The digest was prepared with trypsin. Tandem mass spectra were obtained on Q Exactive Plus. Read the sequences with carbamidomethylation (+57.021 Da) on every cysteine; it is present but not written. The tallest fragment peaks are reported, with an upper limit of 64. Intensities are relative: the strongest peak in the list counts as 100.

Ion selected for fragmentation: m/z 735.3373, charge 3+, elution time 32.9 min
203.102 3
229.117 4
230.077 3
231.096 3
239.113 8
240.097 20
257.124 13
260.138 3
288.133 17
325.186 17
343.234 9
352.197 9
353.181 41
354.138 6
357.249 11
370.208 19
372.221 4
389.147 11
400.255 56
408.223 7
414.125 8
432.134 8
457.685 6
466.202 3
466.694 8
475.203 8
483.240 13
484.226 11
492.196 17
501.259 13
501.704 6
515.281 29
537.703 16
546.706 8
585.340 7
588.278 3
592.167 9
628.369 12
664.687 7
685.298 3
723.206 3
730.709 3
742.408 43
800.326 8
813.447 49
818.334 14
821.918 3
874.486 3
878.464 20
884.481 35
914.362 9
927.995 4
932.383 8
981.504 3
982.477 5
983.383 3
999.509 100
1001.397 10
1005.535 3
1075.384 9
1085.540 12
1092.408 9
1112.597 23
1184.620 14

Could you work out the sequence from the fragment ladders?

Precursor: m/z 735.3373; charge: 3+; neutral mass: 2202.990 Da.

From a start of water plus a proton (19.018), the y ions read from the C-terminal end:
y(n) 343.234: +324.216 = an open gap
y(n) 400.255: +57.021 = G
y(n) 515.281: +115.026 = D
y(n) 628.369: +113.088 = L/I
y(n) 742.408: +114.039 = N
y(n) 813.447: +71.039 = A
y(n) 884.481: +71.034 = A
y(n) 999.509: +115.028 = D
y(n) 1112.597: +113.088 = L/I
Gap from the last y ion to MH+: 1091.40 = an open gap

Here is the b series, read from the N-terminus and starting from a proton (1.007):
b2 257.124: +256.117 = a gap consistent with Q + Q
b3 370.208: +113.084 = L/I
b5 588.278: +218.070 = maybe A + M(+15.99), or M + S; order not shown
b7 818.334: +230.056 = a gap consistent with D + D
b8 932.383: +114.049 = N
b9 1092.408: +160.025 = C(+57.02)

Reading, N- to C-terminus: <gap 256.117>L<gap 218.070><gap 230.056>NCLDAANLDG<gap 324.216> (unresolved stretches are given as masses). L is written for L/I.

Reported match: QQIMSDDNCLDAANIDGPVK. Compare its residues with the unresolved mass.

256.117: QQ, 256.117 by calculation
218.070: MS, 218.073 by calculation
230.056: DD, 230.054 by calculation
324.216: PVK, 324.216 by calculation
Whole peptide: calculated 2202.989 Da, measured 2202.990.

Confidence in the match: firm
What each peak is:
999.509 y10
400.255 y4
813.447 y8
742.408 y7
353.181 b3-NH3
884.481 y9
515.281 y5
1112.597 y11
240.097 b2-NH3
370.208 b3
818.334 b7
257.124 b2
483.240 b4-H2O
628.369 y6
484.226 b4-NH3
389.147 internal-CLD
352.197 b3-H2O
914.362 b8-H2O
343.234 y3
1075.384 b9-NH3
1092.408 b9
432.134 internal-SDDN
932.383 b8
800.326 b7-H2O
239.113 b2-H2O
982.477 y10-NH3
229.117 internal-LD
230.077 internal-DN
588.278 b5
981.504 y10-H2O
685.298 b6-H2O